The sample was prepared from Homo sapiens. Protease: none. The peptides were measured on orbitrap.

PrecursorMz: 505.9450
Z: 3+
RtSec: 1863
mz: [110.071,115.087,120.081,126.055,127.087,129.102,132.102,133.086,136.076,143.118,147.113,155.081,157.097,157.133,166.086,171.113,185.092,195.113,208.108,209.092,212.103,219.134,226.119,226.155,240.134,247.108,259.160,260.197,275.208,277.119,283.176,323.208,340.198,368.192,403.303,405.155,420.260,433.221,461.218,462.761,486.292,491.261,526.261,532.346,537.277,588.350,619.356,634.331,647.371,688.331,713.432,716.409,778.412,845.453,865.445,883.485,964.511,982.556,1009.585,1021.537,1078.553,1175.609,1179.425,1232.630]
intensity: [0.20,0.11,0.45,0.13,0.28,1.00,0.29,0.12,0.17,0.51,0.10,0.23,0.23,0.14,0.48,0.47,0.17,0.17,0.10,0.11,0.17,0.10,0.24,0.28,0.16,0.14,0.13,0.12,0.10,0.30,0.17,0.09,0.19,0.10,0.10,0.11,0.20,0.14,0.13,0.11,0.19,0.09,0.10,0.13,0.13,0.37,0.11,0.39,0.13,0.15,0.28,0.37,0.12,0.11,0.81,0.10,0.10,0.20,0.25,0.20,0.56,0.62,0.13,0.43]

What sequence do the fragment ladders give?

Converting the precursor at m/z 505.9450 (3+) to neutral mass gives 1514.813 Da.

y ladder, read from the C-terminal end, beginning with water plus a proton (19.018):
y1 147.113: +128.095 = K
y2 275.208: +128.095 = K
y3 403.303: +128.095 = K
y4 532.346: +129.043 = E
y5 647.371: +115.025 = D
y6 778.412: +131.041 = M
y7 865.445: +87.033 = S
y8 964.511: +99.066 = V
y9 1021.537: +57.026 = G
y10 1078.553: +57.016 = G
y11 1175.609: +97.056 = P
y12 1232.630: +57.021 = G
From the last y ion up to MH+: 283.19 = residues left unassigned

That gives [gap 283.19]GPGGVSMDEKKK; these steps do not settle the rest.

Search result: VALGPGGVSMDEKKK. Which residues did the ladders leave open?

283.19 Da is VAL, whose residues add up to 283.190.
The whole peptide comes to 1514.813 Da, against 1514.813 measured.

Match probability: 99%
Annotated peaks:
129.102,y1-18
143.118,a2
147.113,y1
171.113,b2
212.103,internal-GPG
275.208,y2
323.208,b4-18
403.303,y3
420.260,b5-18
433.221,y7^2+
532.346,y4
647.371,y5
778.412,y6
865.445,y7
964.511,y8
1021.537,y9
1078.553,y10
1175.609,y11
1232.630,y12
Probable second peptide in the scan: KPPPPAQEF, 2+, precursor 505.77. Ions: y1 166.086, b2 226.155, b6 588.350, y6 688.331, b7 716.409, b8 845.453